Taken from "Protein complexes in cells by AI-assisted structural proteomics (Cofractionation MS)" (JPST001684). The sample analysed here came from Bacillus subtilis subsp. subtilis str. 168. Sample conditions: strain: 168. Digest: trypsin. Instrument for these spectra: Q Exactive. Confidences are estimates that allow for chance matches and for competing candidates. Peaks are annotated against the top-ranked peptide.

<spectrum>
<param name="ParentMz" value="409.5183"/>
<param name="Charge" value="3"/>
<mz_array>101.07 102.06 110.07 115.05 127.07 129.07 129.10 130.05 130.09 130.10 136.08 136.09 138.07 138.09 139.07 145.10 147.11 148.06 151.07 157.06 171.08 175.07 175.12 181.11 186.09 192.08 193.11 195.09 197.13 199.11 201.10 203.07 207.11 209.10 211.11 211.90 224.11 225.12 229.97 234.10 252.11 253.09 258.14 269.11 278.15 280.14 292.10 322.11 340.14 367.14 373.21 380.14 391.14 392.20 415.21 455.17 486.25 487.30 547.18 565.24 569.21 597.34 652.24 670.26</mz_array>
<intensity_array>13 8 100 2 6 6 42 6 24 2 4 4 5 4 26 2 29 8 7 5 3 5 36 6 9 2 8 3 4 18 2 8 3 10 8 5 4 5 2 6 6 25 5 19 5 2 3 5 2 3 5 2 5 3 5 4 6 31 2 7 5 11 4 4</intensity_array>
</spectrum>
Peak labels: 147.11 -> y1, 278.15 -> y2, 415.21 -> y3, 486.25 -> y4, 269.11 -> b2, 455.17 -> b4, 569.21 -> b5, 670.26 -> b6, 129.10 -> y1-H2O, 130.09 -> y1-NH3, 380.14 -> b3-H2O, 280.14 -> internal-AAH, 340.14 -> internal-AHM, 102.06 -> Imm-E, 110.07 -> Imm-H
Suggested sequence: HMEGNTAAHMK
Conf.: very strong
Theoretical neutral mass: 1225.5332 Da
Precursor mass error: -0.1 ppm
Matched intensity: 42%
Observed mass: 1225.533 Da
Order taken from the database: H1-M2, E3-G4